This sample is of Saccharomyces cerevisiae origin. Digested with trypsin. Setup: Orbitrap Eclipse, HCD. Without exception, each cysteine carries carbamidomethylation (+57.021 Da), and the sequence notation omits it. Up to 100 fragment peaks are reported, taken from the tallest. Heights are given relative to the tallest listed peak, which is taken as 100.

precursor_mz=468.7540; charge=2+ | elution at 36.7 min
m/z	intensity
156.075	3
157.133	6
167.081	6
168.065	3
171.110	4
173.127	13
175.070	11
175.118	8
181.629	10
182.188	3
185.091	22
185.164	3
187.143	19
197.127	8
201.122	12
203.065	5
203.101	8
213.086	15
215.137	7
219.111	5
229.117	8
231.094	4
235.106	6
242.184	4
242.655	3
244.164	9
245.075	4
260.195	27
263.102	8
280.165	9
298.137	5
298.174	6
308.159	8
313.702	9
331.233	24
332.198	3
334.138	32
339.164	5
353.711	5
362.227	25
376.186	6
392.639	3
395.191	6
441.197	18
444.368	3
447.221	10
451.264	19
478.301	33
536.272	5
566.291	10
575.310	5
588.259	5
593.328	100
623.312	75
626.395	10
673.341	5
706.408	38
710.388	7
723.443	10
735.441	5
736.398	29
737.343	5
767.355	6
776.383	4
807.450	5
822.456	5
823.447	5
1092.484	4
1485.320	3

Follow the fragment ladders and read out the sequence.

The precursor ion at m/z 468.7540 carries charge 2+, so its neutral mass is 935.493 Da.

Series: y; read from: C-terminus; start: water plus a proton (19.018):
y2 260.195: +241.177 = a mass that would fit K + L/I
y3 331.233: +71.038 = A
y4 478.301: +147.068 = F
y5 593.328: +115.027 = D
y6 706.408: +113.080 = L/I
y7 807.450: +101.042 = T
Remaining mass between the last y ion and MH+: 129.05 = E

What the steps support is ETLDFA[gap 241.177]; they leave the rest open. L is written for L/I.

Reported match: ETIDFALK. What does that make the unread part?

241.177 Da is LK, whose residues add up to 241.179.
The whole peptide comes to 935.496 Da, against 935.493 measured.

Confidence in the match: 99%
Fragment assignments: a2 203.101, b2-H2O 213.086, b2 231.094, y2-H2O 242.184, y2 260.195, y3 331.233, int(FAL) 332.198, int(DFA) 334.138, y6^2 353.711, int(IDF) 376.186, b4-H2O 441.197, int(IDFA) 447.221, y4 478.301, y5-H2O 575.310, b5-H2O 588.259, y5 593.328, y6 706.408, y7 807.450